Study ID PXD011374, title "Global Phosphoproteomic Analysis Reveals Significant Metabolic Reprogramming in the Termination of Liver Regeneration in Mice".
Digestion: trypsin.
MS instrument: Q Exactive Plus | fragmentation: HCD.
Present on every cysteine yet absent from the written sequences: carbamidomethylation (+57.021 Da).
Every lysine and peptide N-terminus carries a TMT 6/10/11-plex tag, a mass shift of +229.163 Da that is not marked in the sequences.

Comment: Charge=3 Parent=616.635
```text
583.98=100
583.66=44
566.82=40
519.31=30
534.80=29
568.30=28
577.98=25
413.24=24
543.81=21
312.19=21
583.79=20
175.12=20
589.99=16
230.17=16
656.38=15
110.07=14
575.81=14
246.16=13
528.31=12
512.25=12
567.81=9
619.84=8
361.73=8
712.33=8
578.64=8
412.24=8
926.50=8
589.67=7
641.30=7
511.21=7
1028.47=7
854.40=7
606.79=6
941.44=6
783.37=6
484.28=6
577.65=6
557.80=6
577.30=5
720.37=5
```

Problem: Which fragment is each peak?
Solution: 175.12 [y(1)], 246.16 [y(2)], 512.25 [y(4)], 641.30 [y(5)], 712.33 [y(6)], 783.37 [y(7)], 854.40 [y(8)], 941.44 [y(9)], 1028.47 [y(10)], 312.19 [b(4)-H3PO4 2+], 361.73 [b(5)-H3PO4 2+], 484.28 [b(8)-H3PO4 2+], 619.84 [b(11)-H3PO4 2+], 583.98 [prec-H3PO4 3+], 110.07 [imm(H)], 230.17 [cleaved tag]

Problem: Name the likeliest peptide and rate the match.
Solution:
1. RPAS(ph)VSSAAAEHEAR [confident]

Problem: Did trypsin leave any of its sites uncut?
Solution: Missed sites: 0.